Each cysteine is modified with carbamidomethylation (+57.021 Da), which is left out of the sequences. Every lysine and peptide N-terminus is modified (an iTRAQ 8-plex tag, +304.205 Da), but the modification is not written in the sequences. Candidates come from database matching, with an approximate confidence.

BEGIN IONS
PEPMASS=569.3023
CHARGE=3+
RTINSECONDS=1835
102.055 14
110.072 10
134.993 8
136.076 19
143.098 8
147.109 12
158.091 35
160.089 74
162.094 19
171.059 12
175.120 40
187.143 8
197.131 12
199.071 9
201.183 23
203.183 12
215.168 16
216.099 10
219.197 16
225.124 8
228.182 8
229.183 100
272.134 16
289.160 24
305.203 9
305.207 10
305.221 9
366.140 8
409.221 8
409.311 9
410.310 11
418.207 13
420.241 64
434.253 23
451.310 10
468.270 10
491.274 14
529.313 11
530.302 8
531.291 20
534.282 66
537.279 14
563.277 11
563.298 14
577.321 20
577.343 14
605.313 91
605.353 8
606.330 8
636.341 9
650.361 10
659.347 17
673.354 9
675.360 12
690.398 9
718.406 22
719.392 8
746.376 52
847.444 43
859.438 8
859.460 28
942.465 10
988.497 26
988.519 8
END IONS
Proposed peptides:
* DNALELSQLENR (0.99)
Modifications: only the fixed ones; Elemental formula: C64[13C]7H120N21[15N]O26; Calculated mass: 1704.8949 Da; Explained intensity: 49%; Bond coverage: 11 of 11; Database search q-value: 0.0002; Observed mass: 1704.885 Da
Annotated peaks: [(605.31, "b3"), (534.28, "b2"), (420.24, "b1"), (746.38, "y6"), (847.44, "b5"), (175.12, "y1"), (158.09, "y1-NH3"), (859.46, "y7"), (988.50, "y8"), (289.16, "y2"), (718.41, "b4"), (531.29, "y4"), (577.32, "a3"), (659.35, "y5"), (272.13, "y2-NH3"), (102.06, "imm. E"), (563.30, "p-H2O^3"), (418.21, "y3"), (216.10, "internal SQ")]

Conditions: Biological source: Mus musculus. Sample conditions: material: cultured fibroblast cells; time: 24 h treatment; medium: DMEM with 10% fetal bovine serum; mixed in run: normal NIH-3T3 and Ras-transformed NIH-3T3 cells treated with vehicle (DMSO), geldanamycin, PU-H71 or pochoxime A. Proteolysis: trypsin. Instrument used: TripleTOF 5600.